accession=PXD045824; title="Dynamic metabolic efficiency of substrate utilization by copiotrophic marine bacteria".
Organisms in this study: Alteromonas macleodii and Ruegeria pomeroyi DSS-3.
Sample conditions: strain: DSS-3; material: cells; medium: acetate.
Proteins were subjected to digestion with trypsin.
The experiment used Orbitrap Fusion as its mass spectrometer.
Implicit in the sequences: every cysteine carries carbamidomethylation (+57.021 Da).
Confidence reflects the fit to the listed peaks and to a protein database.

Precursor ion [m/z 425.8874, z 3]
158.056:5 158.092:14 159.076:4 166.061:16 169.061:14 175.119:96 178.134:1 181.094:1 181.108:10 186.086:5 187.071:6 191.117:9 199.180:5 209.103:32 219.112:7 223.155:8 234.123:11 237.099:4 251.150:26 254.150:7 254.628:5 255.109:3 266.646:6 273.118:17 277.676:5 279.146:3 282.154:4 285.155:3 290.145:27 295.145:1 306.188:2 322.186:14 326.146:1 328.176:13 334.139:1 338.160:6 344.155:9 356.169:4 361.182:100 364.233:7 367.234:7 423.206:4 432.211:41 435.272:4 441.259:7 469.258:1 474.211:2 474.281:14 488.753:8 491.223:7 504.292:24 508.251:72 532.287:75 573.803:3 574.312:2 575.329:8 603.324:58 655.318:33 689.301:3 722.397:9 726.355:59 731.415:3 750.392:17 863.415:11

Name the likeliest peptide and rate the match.
EGLIHAFFADR
Probability correct: 0.99

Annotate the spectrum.
158.092 → y1-NH3
159.076 → a2
169.061 → b2-H2O
175.119 → y1
181.094 → y3^2
181.108 → internal HA-CO
187.071 → b2
191.117 → internal AF-CO
209.103 → internal HA
219.112 → internal AF
223.155 → internal IH-CO
251.150 → internal IH
254.628 → y4^2
266.646 → b5-H2O^2
273.118 → y2-NH3
290.145 → y2
295.145 → internal FF
322.186 → internal IHA
334.139 → internal FAD
344.155 → y3-NH3
356.169 → internal HAF
361.182 → y3
364.233 → internal LIH
423.206 → y7-H2O^2
432.211 → y7^2
435.272 → internal LIHA
469.258 → internal IHAF
488.753 → y8^2
491.223 → y4-NH3
508.251 → y4
532.287 → b5-H2O
573.803 → y10^2
603.324 → b6-H2O
655.318 → y5
726.355 → y6
750.392 → b7-H2O
863.415 → y7

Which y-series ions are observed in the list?
y1, y2, y3, y4, y5, y6, y7, y8 and y10.

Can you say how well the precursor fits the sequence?
Calculated m/z 425.8875 implies an error of -0.3 ppm.

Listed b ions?
b2.